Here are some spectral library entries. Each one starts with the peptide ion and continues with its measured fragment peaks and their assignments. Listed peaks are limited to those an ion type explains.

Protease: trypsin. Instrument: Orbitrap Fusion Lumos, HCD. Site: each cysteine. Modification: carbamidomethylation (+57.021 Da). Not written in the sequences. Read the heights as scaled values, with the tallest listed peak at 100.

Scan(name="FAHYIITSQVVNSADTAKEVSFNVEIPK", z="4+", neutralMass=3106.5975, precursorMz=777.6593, x=[916.451, 924.974, 974.510, 244.167, 1061.547, 1024.042, 745.406, 867.952, 933.502, 1043.536, 1161.620, 1160.615, 846.457, 531.277, 632.322, 966.001, 1029.535, 1015.524, 580.812, 824.438, 522.272, 423.732, 788.913, 915.473, 731.395, 216.099, 828.445, 519.236, 467.252, 699.405, 1088.075, 1038.536, 357.250, 1032.569, 965.513, 129.103], h=[100, 60, 56, 33, 24, 23, 20, 20, 19, 18, 16, 16, 15, 13, 13, 12, 11, 11, 11, 10, 9, 7, 7, 6, 6, 6, 6, 5, 5, 5, 5, 5, 4, 4, 4, 3], label=["y17-NH3++", "y17++", "y18++", "y2+", "b9+", "y19++", "b6+", "y16++", "y8+", "b9-H2O+", "y10+", "b10+", "b7+", "b9++", "b5+", "y18-NH3++", "b19-H2O++", "y19-NH3++", "b10++", "y15++", "b9-H2O++", "b7++", "y14++", "b8-H2O+", "y13++", "SQ internal", "b7-H2O+", "b4+", "b8++", "y6+", "b20++", "b19++", "y3+", "y9+", "y18-H2O++", "y1-H2O+"])
Conf.: 0.99

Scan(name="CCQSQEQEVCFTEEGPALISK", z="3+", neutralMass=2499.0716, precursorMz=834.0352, x=[685.427, 1044.563, 234.146, 1351.661, 814.469, 1050.367, 943.513, 1149.434, 1191.629, 347.230, 793.262, 628.405, 921.322, 664.220, 449.128, 391.145, 1132.406, 120.081, 133.044, 1033.346, 258.110, 460.316, 1131.419, 321.069, 646.208, 1309.464, 776.234, 280.111, 308.108, 536.157, 409.153, 1032.348, 1333.646, 147.113, 1450.740, 260.108, 129.103, 775.258, 925.504, 667.331, 387.153, 796.461, 282.183, 1292.450, 1173.620, 240.099, 216.135], h=[100, 96, 79, 77, 70, 67, 63, 61, 61, 50, 42, 40, 34, 32, 27, 26, 24, 22, 21, 20, 20, 18, 17, 16, 16, 16, 15, 15, 15, 11, 11, 11, 11, 11, 10, 9, 9, 9, 8, 8, 8, 8, 7, 7, 7, 6, 6], label=["y7+", "y10+", "y2+", "y12+", "y8+", "b8+", "y9+", "b9+", "y11+", "y3+", "b6+", "y6+", "b7+", "b5+", "b3+", "CFT-H2O internal", "b9-NH3+", "Imm-F", "a1+", "b8-NH3+", "QE internal", "y4+", "b9-H2O+", "b2+", "b5-H2O+", "b10+", "b6-NH3+", "CF-CO internal", "CF internal", "b4+", "CFT internal", "b8-H2O+", "y12-H2O+", "y1+", "y13+", "VC internal", "y1-H2O+", "b6-H2O+", "y9-H2O+", "y12-H2O++", "EQE internal", "y8-H2O+", "PAL internal", "b10-NH3+", "y11-H2O+", "QE-H2O internal", "y2-H2O+"])
Conf.: 0.99

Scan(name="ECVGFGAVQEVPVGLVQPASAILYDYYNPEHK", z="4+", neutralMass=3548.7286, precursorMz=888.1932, x=[1187.621, 1077.471, 721.301, 890.938, 1780.857, 1089.553, 258.109, 792.079, 1228.528, 820.368, 594.363, 946.461, 510.267, 1176.538, 466.302, 1065.463, 367.236, 948.420, 945.953, 950.439, 228.134, 357.176, 954.960, 1454.708, 254.150, 1341.612, 632.254, 703.290, 1179.107, 624.310, 575.230, 1237.140, 593.237, 802.349, 272.070, 428.160, 389.149, 1525.747], h=[100, 30, 25, 23, 22, 19, 18, 18, 17, 17, 16, 16, 14, 14, 13, 13, 12, 11, 11, 10, 10, 9, 9, 8, 8, 8, 7, 7, 7, 7, 6, 6, 6, 6, 6, 5, 5, 5], label=["y21++", "b10+", "b7+", "y15++", "y15+", "y19++", "QE internal", "y21+++", "y9+", "b8+", "PVGLVQ internal", "y16-NH3++", "y4+", "b11+", "PVGLV internal", "y8+", "PVGL internal", "b9+", "y16-H2O++", "y7+", "VQ internal", "VQE internal", "y16++", "y11+", "PVG internal", "y10+", "b6-H2O+", "b7-H2O+", "y21-NH3++", "y5+", "b5-H2O+", "y22++", "b5+", "b8-H2O+", "b2-H2O+", "b4-H2O+", "b3+", "y12+"])
Conf.: 0.99